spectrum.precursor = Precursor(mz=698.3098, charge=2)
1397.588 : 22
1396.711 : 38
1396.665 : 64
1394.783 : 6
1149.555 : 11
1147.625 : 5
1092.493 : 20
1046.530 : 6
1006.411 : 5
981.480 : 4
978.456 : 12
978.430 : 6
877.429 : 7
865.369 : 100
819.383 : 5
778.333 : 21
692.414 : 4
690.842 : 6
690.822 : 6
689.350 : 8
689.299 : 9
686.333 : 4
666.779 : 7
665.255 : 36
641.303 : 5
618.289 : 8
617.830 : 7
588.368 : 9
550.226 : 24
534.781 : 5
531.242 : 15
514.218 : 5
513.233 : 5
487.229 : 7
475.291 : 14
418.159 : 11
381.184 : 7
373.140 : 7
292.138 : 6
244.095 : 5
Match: SSENLSLDDC[Propionamide]NK
Estimated confidence: very strong
Molecular formula: C54H90N16O25S
Calculated mass: 1394.5984 Da
Precursor error: +4.8 ppm
Bonds covered: 6 of 11
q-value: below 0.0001
Observed mass: 1394.605 Da
Order not fixed by the main ion series: S1-E3, D9-K12
Peak labels:
1397.588 : 22 = ?
1396.711 : 38 = ?
1396.665 : 64 = ?
1394.783 : 6 = ?
1149.555 : 11 = ?
1147.625 : 5 = ?
1092.493 : 20 = y9
1046.530 : 6 = ?
1006.411 : 5 = ?
981.480 : 4 = ?
978.456 : 12 = y8
978.430 : 6 = ?
877.429 : 7 = ?
865.369 : 100 = y7
819.383 : 5 = ?
778.333 : 21 = y6
692.414 : 4 = ?
690.842 : 6 = ?
690.822 : 6 = ?
689.350 : 8 = ?
689.299 : 9 = p-H2O^2
686.333 : 4 = ?
666.779 : 7 = ?
665.255 : 36 = y5
641.303 : 5 = ?
618.289 : 8 = ?
617.830 : 7 = ?
588.368 : 9 = ?
550.226 : 24 = y4
534.781 : 5 = ?
531.242 : 15 = b5
514.218 : 5 = b5-NH3
513.233 : 5 = b5-H2O
487.229 : 7 = ?
475.291 : 14 = ?
418.159 : 11 = b4
381.184 : 7 = ?
373.140 : 7 = ?
292.138 : 6 = ?
244.095 : 5 = ?

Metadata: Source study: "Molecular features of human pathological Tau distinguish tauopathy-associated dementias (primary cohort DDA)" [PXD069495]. The biological material was derived from Homo sapiens. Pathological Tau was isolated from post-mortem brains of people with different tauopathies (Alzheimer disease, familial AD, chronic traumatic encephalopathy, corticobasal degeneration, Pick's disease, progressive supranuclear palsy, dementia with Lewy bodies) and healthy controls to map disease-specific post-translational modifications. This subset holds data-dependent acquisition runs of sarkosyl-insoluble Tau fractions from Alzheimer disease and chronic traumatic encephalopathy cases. Conditions of this sample: material: cerebral cortex; clinical group: chronic traumatic encephalopathy; extract: sarkosyl-insoluble fraction. The protease used was trypsin. Which instrument? timsTOF Pro.